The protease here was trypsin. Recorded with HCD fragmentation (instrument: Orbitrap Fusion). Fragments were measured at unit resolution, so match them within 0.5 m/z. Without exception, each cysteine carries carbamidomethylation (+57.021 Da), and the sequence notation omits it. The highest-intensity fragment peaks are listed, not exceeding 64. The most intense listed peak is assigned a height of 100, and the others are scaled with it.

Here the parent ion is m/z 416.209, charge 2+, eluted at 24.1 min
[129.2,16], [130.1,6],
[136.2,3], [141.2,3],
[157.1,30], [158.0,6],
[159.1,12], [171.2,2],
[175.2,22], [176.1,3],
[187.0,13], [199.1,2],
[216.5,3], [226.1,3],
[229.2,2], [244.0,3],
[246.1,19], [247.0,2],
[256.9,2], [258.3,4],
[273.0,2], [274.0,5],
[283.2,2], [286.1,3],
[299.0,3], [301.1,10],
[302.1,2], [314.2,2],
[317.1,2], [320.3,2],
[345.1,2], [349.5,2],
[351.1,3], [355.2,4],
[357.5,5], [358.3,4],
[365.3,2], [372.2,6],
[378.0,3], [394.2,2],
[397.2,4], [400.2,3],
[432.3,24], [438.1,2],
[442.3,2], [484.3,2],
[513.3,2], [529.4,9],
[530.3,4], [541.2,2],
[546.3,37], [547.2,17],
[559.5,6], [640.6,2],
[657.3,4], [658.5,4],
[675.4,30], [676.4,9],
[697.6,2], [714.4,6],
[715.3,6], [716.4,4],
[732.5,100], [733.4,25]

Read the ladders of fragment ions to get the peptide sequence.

The precursor's neutral mass is 830.403 Da, given m/z 416.209 and charge 2+.

y fragments, read from the C-terminus, starting with one water and one proton (19.018):
y1 175.2: +156.2 = R
y2 246.1: +70.9 = A
y3 432.3: +186.2 = W
y4 546.3: +114.0 = N
y5 675.4: +129.1 = E
y6 732.5: +57.1 = G
Remainder from the last y ion to MH+: 98.9 = V

Here is the b series, read from the N-terminus and starting from a proton (1.007):
b(n) 157.1: +156.1 = a mass that would fit R, or G + V
b(n) 286.1: +129.0 = E
b(n) 400.2: +114.1 = N
Last b ion to whole peptide (MH+, less water): 413.2 = a stretch that the mass alone does not identify

Match: VGENWAR, calculated mass 830.404 Da.

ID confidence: 0.99
Peaks accounted for: 732.5 (y(6)), 546.3 (y(4)), 157.1 (b(2)), 675.4 (y(5)), 733.4 (y(6)+i), 432.3 (y(3)), 175.2 (y(1)), 246.1 (y(2)), 547.2 (y(4)+i), 129.2 (a(2)), 159.1 (imm W), 676.4 (y(5)+i), 715.3 (y(6)-17), 372.2 (a(4)), 714.4 (y(6)-18), 286.1 (b(3)), 400.2 (b(4)), 229.2 (y(2)-17)